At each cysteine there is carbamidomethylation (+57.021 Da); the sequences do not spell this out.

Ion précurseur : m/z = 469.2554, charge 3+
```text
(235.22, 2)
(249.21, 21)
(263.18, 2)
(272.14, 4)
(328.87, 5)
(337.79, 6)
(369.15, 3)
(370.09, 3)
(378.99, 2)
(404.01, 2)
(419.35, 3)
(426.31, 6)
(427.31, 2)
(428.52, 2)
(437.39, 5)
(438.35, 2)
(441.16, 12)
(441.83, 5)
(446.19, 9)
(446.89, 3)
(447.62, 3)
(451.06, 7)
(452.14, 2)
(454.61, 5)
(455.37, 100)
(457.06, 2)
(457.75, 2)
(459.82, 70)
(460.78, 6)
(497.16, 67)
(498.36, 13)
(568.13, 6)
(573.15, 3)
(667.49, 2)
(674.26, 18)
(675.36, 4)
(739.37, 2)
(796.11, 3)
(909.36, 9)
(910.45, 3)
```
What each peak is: 249.21 y4++ | 272.14 y2+ | 370.09 b7++ | 446.19 b9-H2O++ | 455.37 b9++ | 497.16 y4+ | 498.36 y4+ iso1 | 739.37 b7+ | 909.36 b9+ | 910.45 b9+ iso1
Best candidate: KHLSSGEGLPQPR - 0.99
Modifications: none
Mass error: -2.1 ppm
Backbone bonds with an ion: 3 of 12
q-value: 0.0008
Source protein: Neural proliferation differentiation and control protein 1 (Npdc1, Q64322)
Protein positions: 82-94
Observed mass: 1404.744 Da

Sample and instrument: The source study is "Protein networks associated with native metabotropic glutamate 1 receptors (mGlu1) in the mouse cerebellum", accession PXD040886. Biological source: Mus musculus. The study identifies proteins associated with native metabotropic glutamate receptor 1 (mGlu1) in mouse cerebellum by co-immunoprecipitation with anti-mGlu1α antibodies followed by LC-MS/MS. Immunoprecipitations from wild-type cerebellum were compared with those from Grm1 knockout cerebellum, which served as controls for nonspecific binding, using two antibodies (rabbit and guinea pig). The digesting enzyme was trypsin. Spectra were acquired by CID fragmentation; the instrument was LTQ Orbitrap. Fragment masses are of low resolution, good to about 0.5 m/z.